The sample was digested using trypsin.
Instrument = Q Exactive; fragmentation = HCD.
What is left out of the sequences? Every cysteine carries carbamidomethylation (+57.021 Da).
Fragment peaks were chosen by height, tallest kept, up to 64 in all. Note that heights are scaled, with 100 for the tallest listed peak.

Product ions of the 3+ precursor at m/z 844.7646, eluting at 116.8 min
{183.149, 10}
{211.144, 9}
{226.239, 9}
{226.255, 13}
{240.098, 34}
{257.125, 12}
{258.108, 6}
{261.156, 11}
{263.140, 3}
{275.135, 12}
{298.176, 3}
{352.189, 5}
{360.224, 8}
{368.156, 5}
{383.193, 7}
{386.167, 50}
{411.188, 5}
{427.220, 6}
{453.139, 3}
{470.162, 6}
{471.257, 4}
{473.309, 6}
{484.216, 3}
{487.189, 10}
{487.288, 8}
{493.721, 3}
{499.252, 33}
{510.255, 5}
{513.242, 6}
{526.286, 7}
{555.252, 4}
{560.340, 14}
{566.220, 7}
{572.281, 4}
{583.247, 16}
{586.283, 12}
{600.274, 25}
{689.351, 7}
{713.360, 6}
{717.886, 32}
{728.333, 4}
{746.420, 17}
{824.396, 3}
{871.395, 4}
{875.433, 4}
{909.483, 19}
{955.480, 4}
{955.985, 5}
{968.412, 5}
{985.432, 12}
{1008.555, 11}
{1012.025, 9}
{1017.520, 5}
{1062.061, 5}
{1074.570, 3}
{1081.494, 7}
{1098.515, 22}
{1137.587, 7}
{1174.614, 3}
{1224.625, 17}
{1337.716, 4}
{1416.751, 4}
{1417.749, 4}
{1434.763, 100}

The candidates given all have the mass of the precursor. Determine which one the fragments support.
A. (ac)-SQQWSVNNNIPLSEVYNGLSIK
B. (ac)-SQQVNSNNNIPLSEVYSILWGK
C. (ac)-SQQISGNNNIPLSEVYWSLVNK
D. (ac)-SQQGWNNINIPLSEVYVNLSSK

Answer: C

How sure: 0.99
Assignments:
y12: 1434.763
b3: 386.167
b2-H2O: 240.098
b4: 499.252
y12++: 717.886
b10: 1098.515
y7: 909.483
y10: 1224.625
y6: 746.420
y5: 560.340
b9: 985.432
b5: 586.283
internal QQ: 257.125
y8: 1008.555
y2: 261.156
internal IP-CO: 183.149
internal IP: 211.144
y3: 360.224
b10-NH3: 1081.494
internal PLSEVY: 689.351
internal PLSEV: 526.286
y9: 1137.587
internal PLSE: 427.220
b2: 258.108
y4: 473.309
b3-H2O: 368.156
b9-NH3: 968.412
y18++: 1017.520
b8: 871.395
y12-NH3: 1417.749
a4: 471.257
y12-H2O: 1416.751
y11: 1337.716
internal PLS: 298.176
internal VY: 263.140